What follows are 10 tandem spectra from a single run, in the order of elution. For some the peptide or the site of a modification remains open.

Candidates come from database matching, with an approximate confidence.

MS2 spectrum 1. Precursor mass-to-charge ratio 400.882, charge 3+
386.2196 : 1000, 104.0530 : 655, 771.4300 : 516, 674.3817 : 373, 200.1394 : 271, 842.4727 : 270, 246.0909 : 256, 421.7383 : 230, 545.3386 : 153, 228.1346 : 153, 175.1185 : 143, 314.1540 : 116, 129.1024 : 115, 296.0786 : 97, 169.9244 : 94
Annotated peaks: 104.0530 = M immonium, 175.1185 = y(1), 200.1394 = y(3)-NH3^2, 228.1346 = int(NI), 246.0909 = b(2), 386.2196 = y(6)^2, 421.7383 = y(7)^2, 545.3386 = y(4), 674.3817 = y(5), 771.4300 = y(6), 842.4727 = y(7)
Peptide: MNIAPEEIKR (prob. 90%)

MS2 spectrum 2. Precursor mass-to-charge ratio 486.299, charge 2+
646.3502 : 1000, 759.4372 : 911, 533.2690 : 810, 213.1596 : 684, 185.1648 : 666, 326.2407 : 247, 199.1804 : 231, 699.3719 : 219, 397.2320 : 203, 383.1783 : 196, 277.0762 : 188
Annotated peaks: 185.1648 = a(2), 213.1596 = b(2), 326.2407 = b(3), 533.2690 = y(5), 646.3502 = y(6), 759.4372 = y(7)
Peptide: VLIISSSPR (prob. 90%)

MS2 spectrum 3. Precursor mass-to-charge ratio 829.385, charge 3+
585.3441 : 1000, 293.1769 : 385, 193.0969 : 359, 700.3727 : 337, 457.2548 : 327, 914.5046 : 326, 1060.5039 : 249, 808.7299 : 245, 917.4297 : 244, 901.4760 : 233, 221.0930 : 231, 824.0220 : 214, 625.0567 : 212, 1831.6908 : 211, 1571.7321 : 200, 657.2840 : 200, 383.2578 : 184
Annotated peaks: 193.0969 = a(2), 221.0930 = b(2), 293.1769 = y(5)^2, 585.3441 = y(5), 700.3727 = y(6), 914.5046 = y(8), 917.4297 = y(16)^2
Peptide: GYMTTVHAYTGDQM[Oxidation]TLDGPQRK (prob. 55%)

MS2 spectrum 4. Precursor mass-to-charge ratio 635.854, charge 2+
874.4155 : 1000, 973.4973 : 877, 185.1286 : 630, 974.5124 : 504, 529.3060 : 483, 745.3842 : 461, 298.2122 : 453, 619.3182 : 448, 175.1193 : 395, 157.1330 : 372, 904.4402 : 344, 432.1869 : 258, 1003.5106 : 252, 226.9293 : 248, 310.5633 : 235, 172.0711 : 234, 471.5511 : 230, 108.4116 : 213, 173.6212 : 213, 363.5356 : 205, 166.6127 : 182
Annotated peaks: 157.1330 = a(2), 175.1193 = y(1), 185.1286 = b(2), 298.2122 = b(3), 529.3060 = y(5), 745.3842 = y(7), 973.4973 = y(9)
Peptide: IAIVEDTPGVTR (prob. 99%)

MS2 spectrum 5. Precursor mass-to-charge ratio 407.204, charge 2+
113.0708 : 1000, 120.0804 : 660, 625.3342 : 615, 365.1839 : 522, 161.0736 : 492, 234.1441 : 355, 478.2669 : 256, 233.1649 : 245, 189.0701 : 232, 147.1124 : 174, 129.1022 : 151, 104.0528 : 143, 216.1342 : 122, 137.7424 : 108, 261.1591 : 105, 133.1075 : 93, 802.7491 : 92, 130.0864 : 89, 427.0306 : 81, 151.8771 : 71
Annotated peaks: 104.0528 = M immonium, 120.0804 = F immonium, 129.1022 = y(1)-H2O, 130.0864 = y(1)-NH3, 147.1124 = y(1), 161.0736 = a(2), 189.0701 = b(2), 216.1342 = y(2)-H2O, 233.1649 = int(FI-CO), 234.1441 = y(2), 261.1591 = int(FI), 365.1839 = y(3), 478.2669 = y(4), 625.3342 = y(5)
Peptide: GMFIMSK (prob. 99%)

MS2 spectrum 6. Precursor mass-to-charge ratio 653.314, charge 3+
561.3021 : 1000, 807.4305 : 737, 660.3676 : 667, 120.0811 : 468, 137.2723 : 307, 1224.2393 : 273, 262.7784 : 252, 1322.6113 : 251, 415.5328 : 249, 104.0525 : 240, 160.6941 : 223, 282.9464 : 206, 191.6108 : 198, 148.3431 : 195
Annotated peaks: 104.0525 = M immonium, 120.0811 = F immonium, 561.3021 = y(5), 660.3676 = y(6), 807.4305 = y(7), 1322.6113 = y(12)-NH3
Peptide: KETYPANDTMFVGETVR (prob. 60%)

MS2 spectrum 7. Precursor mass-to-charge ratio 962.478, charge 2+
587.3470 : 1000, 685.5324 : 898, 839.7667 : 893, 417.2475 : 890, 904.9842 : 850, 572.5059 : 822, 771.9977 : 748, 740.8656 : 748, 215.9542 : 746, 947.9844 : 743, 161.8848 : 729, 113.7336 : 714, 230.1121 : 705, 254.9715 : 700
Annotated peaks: 417.2475 = y(4), 587.3470 = y(6), 740.8656 = y(13)^2
Peptide: DVTQNMDKYELGIAAQK (prob. 60%)

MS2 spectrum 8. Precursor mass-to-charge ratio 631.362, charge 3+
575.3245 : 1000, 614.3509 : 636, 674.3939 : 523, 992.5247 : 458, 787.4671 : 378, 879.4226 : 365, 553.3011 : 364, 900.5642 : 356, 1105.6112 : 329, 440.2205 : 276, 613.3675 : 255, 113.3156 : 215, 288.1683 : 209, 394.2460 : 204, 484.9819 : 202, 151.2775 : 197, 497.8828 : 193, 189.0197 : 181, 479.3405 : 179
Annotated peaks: 288.1683 = y(6)^2, 394.2460 = y(8)^2, 440.2205 = b(8)^2, 553.3011 = b(10)^2, 575.3245 = y(6), 674.3939 = y(7), 787.4671 = y(8), 879.4226 = b(8), 900.5642 = y(9), 992.5247 = b(9), 1105.6112 = b(10)
Peptide: ERPQPGDVILLVGGKTGR (prob. 90%)

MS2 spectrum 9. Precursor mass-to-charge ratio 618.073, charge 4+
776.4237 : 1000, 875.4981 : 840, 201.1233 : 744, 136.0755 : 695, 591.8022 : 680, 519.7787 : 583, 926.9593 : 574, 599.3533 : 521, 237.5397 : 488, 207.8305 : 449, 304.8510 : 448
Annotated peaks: 136.0755 = Y immonium, 201.1233 = a(2), 519.7787 = y(9)^2, 591.8022 = y(11)^2, 599.3533 = b(5)-H2O, 776.4237 = y(7), 875.4981 = y(8), 926.9593 = y(18)^2
Peptide: EVFKIPNGSMIAGSYVTDGKISR (prob. 60%)

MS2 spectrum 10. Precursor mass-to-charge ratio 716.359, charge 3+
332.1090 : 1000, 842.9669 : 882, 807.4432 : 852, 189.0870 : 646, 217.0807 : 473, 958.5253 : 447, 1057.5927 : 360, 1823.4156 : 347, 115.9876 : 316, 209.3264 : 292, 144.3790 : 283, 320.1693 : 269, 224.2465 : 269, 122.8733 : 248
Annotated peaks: 189.0870 = a(2), 217.0807 = b(2), 332.1090 = b(3), 807.4432 = y(15)^2, 842.9669 = y(16)^2, 958.5253 = y(8), 1057.5927 = y(9)
Peptide: SEDMAGSIEAVVDKLEGQLR (prob. 90%)

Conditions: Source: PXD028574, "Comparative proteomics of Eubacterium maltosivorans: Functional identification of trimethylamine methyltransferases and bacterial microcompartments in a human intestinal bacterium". Sample species: Eubacterium maltosivorans. Eubacterium maltosivorans, a human gut bacterium, was grown on different quaternary amines (carnitine, choline, betaine) and a further condition to identify proteins such as trimethylamine methyltransferases and bacterial microcompartment proteins involved in their degradation. Each condition was done in two biological replicates and analysed by shotgun proteomics. The sample: material: cells; medium: basal medium with 2.5 g/L peptone and 2.5 g/L yeast extract; time: late exponential phase. Protease for the digest: trypsin. Mass spectrometer: Orbitrap Exploris 480. Fragmentation method: HCD.